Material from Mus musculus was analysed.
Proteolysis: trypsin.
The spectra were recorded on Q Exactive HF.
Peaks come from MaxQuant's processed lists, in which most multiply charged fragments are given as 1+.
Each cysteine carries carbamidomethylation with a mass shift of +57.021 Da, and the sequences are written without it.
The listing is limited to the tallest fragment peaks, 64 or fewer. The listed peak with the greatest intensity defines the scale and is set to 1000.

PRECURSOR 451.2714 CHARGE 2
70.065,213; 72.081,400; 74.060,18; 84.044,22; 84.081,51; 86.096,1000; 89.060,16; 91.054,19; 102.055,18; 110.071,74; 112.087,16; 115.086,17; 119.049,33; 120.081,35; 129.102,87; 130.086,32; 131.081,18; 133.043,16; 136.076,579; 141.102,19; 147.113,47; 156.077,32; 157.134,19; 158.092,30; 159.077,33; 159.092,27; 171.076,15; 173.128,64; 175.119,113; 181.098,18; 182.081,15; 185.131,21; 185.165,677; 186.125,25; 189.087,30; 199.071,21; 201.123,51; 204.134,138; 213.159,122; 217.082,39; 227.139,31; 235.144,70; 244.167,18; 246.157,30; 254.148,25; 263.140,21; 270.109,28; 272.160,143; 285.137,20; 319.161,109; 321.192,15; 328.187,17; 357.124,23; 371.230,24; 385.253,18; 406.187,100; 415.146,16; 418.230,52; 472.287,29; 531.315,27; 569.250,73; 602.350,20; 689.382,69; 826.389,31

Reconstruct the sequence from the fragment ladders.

Given a precursor m/z of 451.2714 and a charge of 2+, the neutral mass equals 900.528 Da.

From a start of water plus a proton (19.018), the y ions read from the C-terminal end:
y1 147.113: +128.095 = K
y2 204.134: +57.021 = G
y3 319.161: +115.027 = D
y4 418.230: +99.069 = V
y5 531.315: +113.085 = L/I
y6 602.350: +71.035 = A
y7 689.382: +87.032 = S
From the final y ion to the whole peptide (MH+): 212.15 = tentatively L/I + V, order unknown

Reading the b ions from the N-terminus, with a proton (1.007) as the start:
b2 213.159: +212.152 = tentatively L/I + V, order unknown
b4 371.230: +158.071 = tentatively A + S, or G + T, order unknown

That gives {212.152}SALVDGK; these steps do not settle the rest. Read L as L or I.

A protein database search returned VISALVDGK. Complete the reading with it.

212.152 Da is VI, whose residues add up to 212.152.
The whole peptide comes to 900.528 Da, against 900.528 measured.

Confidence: 99%
Assignments:
- 86.096: L/I immonium
- 185.165: a2
- 72.081: V immonium
- 272.160: int(ISA)
- 204.134: y2
- 213.159: b2
- 319.161: y3
- 129.102: y1-H2O
- 689.382: y7
- 173.128: int(IS-CO)
- 418.230: y4
- 84.081: K-NH3 immonium
- 201.123: int(IS)
- 147.113: y1
- 159.077: int(SA)
- 130.086: y1-NH3
- 531.315: y5
- 254.148: int(ISA-H2O)
- 186.125: y2-H2O
- 371.230: b4
- 602.350: y6
- 131.081: int(SA-CO)
- 328.187: int(LVD)